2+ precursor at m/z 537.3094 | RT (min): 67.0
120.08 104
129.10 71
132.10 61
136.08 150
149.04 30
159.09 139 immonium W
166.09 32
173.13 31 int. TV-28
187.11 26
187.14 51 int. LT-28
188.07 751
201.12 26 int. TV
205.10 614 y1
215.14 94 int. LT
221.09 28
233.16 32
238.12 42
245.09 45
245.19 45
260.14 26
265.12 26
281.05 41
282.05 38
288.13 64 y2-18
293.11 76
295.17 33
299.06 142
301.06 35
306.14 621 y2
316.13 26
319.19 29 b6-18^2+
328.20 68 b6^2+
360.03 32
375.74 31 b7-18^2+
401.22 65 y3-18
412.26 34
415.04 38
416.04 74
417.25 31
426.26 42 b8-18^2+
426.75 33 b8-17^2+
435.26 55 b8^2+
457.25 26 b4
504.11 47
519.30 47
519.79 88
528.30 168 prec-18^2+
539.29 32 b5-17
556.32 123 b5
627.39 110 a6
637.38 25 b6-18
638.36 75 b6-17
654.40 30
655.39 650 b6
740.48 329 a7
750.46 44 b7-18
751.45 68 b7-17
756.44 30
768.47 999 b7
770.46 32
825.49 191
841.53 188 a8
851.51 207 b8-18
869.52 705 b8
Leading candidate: QARTVVLTW - very high, 99%
Mods: none | Elemental formula: C49H80N14O13 | Precursor error: +1.2 ppm | Cleavages seen: 5 of 8 | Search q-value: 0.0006 | Protein: Fibronectin type-III domain-containing protein 3A (FNDC3A, Q9Y2H6) | Protein positions: 278-286 | Organism: Homo sapiens | Residues whose order the peaks leave open: Q1-T4

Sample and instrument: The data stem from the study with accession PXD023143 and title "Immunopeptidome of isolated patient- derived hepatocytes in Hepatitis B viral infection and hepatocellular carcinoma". Source organism: Homo sapiens. No protease was used to prepare these peptides. Acquired on Orbitrap Fusion Lumos with HCD.